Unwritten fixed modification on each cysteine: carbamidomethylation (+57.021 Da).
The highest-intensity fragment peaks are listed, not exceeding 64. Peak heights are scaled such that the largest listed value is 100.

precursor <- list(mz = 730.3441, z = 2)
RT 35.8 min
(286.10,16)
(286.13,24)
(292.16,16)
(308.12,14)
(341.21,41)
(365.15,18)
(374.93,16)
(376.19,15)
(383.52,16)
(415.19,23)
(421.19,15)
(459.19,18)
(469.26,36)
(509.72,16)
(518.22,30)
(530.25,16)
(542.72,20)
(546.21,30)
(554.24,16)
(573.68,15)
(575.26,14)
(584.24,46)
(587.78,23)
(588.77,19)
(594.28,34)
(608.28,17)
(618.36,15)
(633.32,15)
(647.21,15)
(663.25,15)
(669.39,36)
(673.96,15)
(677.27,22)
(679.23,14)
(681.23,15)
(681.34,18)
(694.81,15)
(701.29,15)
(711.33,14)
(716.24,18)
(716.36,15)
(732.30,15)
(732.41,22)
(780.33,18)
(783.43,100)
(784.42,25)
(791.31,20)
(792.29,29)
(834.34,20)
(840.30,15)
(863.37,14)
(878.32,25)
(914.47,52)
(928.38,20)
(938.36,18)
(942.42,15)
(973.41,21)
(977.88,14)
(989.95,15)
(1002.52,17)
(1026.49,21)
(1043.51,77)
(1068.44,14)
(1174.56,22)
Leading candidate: DAVMEMNSIQPPK [0.99]
Modifications: none; Formula: C61H102N16O21S2; Error: -7.6 ppm; Cleavages seen: 7 of 12; Measured neutral mass: 1458.674 Da
Ions assigned: 286.13 -> b3; 341.21 -> y3; 518.22 -> a5; 546.21 -> b5; 587.78 -> y10++; 669.39 -> y6; 677.27 -> b6; 783.43 -> y7; 791.31 -> b7; 878.32 -> b8; 914.47 -> y8; 973.41 -> b9-H2O; 1026.49 -> y9-NH3; 1043.51 -> y9; 1174.56 -> y10

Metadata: Recorded for this sample: organism: Macaca fascicularis; material: sperm. Digestion protease: trypsin. Instrument | timsTOF Pro.